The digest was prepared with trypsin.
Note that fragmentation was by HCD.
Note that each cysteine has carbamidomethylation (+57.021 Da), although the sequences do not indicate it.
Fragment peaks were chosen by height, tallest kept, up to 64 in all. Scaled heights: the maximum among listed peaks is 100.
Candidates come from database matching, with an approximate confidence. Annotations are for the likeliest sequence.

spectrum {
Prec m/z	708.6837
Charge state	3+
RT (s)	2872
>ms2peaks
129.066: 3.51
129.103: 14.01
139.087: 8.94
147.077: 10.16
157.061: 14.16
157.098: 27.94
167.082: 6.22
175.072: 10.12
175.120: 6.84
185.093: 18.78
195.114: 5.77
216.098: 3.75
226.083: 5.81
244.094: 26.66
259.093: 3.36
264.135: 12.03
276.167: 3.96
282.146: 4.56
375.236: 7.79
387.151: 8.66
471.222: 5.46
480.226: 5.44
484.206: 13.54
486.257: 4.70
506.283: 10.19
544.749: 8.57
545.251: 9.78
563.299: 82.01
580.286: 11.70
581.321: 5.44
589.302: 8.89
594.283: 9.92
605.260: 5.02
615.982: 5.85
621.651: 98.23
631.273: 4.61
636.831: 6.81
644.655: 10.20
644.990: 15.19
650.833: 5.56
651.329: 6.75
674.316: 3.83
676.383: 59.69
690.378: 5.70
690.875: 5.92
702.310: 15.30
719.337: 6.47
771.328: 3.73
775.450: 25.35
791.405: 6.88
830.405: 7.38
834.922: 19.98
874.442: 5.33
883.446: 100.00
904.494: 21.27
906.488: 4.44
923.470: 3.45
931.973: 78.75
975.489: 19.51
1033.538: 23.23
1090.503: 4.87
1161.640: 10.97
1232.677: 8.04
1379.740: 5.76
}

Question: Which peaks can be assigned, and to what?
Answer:
175.120	y1
276.167	y2
375.236	y3
563.299	y5
676.383	y6
775.450	y7
904.494	y8
1033.538	y9
1161.640	y10
581.321	y10^2
1232.677	y11
1379.740	y12
690.378	y12^2
791.405	y14^2
834.922	y15^2
883.446	y16^2
931.973	y17^2
621.651	y17^3
975.489	y18^2
175.072	b2
874.442	y16-H2O^2
157.061	b2-H2O
244.094	b3-H2O
147.077	a2
157.098	internal SP-CO
167.082	internal SP-H2O
185.093	internal SP
195.114	internal PP
259.093	internal EE
264.135	internal SPP-H2O
282.146	internal SPP
387.151	internal PSSD
484.206	internal PPSSD
486.257	internal KEEV
605.260	internal PSSDFA
631.273	internal PPSSDF
690.875	y12^2+i

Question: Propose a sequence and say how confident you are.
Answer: {"SSSPPSSDFAKEEVIGMVTR": "very high, 99%"}